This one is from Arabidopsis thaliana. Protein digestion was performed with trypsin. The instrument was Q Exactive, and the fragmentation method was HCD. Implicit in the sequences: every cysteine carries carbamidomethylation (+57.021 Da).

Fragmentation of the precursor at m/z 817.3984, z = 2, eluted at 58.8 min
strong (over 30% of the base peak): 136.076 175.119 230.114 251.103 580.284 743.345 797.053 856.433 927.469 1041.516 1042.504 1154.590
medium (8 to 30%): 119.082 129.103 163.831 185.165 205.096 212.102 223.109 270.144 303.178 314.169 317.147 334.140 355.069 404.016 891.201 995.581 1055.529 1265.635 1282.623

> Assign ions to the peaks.
y1: 175.119
y3: 303.178
y5: 580.284
y6: 743.345
y7: 856.433
y8: 927.469
y9: 1041.516
y10: 1154.590
b2: 251.103
y11-NH3: 1265.635
b3-H2O: 334.140
a2: 223.109
TQ-H2O internal: 212.102
TQ internal: 230.114
STQ internal: 317.147
immonium Y: 136.076

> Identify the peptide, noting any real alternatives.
{"YSTQLNALYNYGAR": "99%"}